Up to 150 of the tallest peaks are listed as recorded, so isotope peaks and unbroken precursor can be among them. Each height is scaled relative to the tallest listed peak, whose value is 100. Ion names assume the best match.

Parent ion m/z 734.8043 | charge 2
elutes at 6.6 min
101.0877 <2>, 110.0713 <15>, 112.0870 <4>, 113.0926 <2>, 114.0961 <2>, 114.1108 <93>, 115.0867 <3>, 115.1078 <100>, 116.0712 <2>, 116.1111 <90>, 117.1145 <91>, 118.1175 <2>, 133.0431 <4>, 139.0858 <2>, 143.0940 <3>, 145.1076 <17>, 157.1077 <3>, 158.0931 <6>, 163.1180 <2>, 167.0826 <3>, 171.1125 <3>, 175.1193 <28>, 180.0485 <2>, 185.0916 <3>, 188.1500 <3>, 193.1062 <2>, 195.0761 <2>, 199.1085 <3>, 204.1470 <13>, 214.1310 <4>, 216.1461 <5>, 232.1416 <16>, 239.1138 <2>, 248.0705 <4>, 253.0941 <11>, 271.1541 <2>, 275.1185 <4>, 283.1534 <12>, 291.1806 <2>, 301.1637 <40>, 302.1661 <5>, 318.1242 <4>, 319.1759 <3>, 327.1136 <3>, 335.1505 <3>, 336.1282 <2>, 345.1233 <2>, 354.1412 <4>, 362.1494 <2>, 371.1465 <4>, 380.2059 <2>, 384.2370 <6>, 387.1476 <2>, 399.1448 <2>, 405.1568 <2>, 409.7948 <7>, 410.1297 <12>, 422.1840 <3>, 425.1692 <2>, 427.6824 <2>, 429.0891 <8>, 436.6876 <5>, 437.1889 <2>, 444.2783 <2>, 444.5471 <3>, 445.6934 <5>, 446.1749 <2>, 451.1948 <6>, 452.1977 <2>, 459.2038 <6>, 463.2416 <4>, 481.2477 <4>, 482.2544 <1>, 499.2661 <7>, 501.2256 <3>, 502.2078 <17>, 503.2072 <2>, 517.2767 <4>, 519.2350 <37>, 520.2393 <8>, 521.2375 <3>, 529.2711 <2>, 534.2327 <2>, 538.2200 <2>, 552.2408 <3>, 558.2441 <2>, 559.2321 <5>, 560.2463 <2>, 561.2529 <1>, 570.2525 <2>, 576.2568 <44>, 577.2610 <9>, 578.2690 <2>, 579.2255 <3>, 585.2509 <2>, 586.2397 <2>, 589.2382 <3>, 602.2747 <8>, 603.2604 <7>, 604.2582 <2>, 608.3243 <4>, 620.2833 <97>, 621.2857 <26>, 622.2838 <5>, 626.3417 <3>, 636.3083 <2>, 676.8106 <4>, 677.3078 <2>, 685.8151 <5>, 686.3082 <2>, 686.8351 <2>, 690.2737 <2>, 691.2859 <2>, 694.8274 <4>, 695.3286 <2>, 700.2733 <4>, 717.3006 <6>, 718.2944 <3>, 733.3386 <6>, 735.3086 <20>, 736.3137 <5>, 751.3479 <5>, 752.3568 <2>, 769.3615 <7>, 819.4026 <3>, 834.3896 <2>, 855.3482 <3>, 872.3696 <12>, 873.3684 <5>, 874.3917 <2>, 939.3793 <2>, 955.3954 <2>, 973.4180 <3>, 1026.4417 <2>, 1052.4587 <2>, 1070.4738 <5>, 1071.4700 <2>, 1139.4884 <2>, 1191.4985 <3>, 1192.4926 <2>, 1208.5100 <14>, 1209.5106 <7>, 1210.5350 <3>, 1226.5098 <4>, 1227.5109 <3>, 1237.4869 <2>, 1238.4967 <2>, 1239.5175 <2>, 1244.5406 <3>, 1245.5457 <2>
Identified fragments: 175.1193 y1, 335.1505 y2, 422.1840 y3, 519.2350 y4, 620.2833 y5, 872.3696 y7, 436.6876 y7 2+, 973.4180 y8, 1070.4738 y9, 232.1416 b1, 399.1448 b2, 425.1692 b6 2+, 157.1077 y1-H2O, 158.0931 y1-NH3, 318.1242 y2-NH3, 405.1568 y3-NH3, 501.2256 y4-H2O, 502.2078 y4-NH3, 602.2747 y5-H2O, 603.2604 y5-NH3, 717.3006 y6-H2O, 855.3482 y7-NH3, 427.6824 y7-H2O 2+, 1052.4587 y9-H2O, 1139.4884 y10-H3PO4, 570.2525 y10-H3PO4 2+, 301.1637 b2-H3PO4, 499.2661 b4-H3PO4, 579.2255 b4-H2O, 751.3479 b6-H3PO4, 204.1470 a1, 371.1465 a2, 685.8151 p-H3PO4 2+, 167.0826 int(PS-H2O), 171.1125 int(PT-CO), 185.0916 int(PS), 199.1085 int(PT), 239.1138 int(TH), 248.0705 int(SC[Carbamidomethyl]), 253.0941 int(HD), 327.1136 int(PSC[Carbamidomethyl]-H2O), 336.1282 int(THD-H2O), 345.1233 int(PSC[Carbamidomethyl]), 354.1412 int(THD), 446.1749 int(TPSC[Carbamidomethyl]), 451.1948 int(PTHD), 552.2408 int(PTHDT), 110.0713 immonium H, 112.0870 immonium R-NH3, 133.0431 immonium C(cam), 145.1076 cleaved tag, 114.1108 reporter, 115.1078 reporter, 116.1111 reporter, 117.1145 reporter, 118.1175 reporter isotope, 302.1661 b2-H3PO4 isotope, 437.1889 y7 2+ isotope, 452.1977 int(PTHD) isotope, 503.2072 y4-NH3 isotope, 520.2393 y4 isotope, 521.2375 y4 2nd isotope, 604.2582 y5-NH3 isotope, 621.2857 y5 isotope, 622.2838 y5 2nd isotope, 686.3082 p-H3PO4 2+ isotope, 718.2944 y6-H2O isotope, 752.3568 b6-H3PO4 isotope, 873.3684 y7 isotope, 1071.4700 y9 isotope
Potential peptides:
- [iTRAQ4plex]-SS[Phospho]PTHDTPSC[Carbamidomethyl]R: 0.98
Monoisotopic mass: 1467.5935 Da | Error: +0.3 ppm | Share of listed intensity explained: 73% | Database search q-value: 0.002 | Protein match: Protein Daple (CCDC88C, Q9P219) | Location: 1682-1692 | Protein's organism: Homo sapiens | Residues the ladder does not order: H5-D6

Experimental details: Organism(s): Homo sapiens. Conditions of this sample: strain: HCT116; material: cells; extract: IMAC phosphopeptide enrichment; itraq mix: metastatic clone (116, 117) and non-metastatic parent clone (114, 115). Proteins were subjected to digestion with trypsin. Instrument = LTQ Orbitrap Velos.